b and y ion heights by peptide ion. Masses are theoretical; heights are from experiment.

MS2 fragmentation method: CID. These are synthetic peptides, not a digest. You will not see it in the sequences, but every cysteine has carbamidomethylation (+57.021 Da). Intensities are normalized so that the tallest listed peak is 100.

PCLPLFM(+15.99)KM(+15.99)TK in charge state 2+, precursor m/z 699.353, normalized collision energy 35
248.160 1 y2
258.091 36 b2
371.175 39 b3
395.196 4 y3
409.201 1 y6 2+
465.743 1 y7 2+
468.228 2 b4
502.259 1 b8 2+
514.269 5 y8 2+
523.291 5 y4
570.811 13 y9 2+
575.776 1 b9 2+
581.312 7 b5
626.300 6 b10 2+
650.827 14 y10 2+
670.326 9 y5
728.380 6 b6
817.395 10 y6
875.415 5 b7
930.479 4 y7
1003.510 6 b8
1027.531 100 y8
1140.616 20 y9
1150.546 1 b9
1251.593 1 b10
1300.646 1 y10

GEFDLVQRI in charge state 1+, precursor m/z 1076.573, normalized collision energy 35
334.140 1 b3
416.262 1 y3
449.167 1 b4
515.330 27 y4
562.251 3 b5
628.414 100 y5
661.319 4 b6
743.441 3 y6
789.378 2 b7
890.509 47 y7
945.479 20 b8
1019.552 1 y8

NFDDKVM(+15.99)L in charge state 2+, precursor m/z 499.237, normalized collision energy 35
132.102 1 y1
262.119 34 b2
279.137 7 y2
311.167 1 y5 2+
360.172 1 b6 2+
368.681 1 y6 2+
377.146 4 b3
378.206 3 y3
433.689 28 b7 2+
442.215 11 y7 2+
492.173 1 b4
506.301 2 y4
620.267 2 b5
621.328 14 y5
719.336 8 b6
736.355 100 y6
866.371 5 b7
883.423 1 y7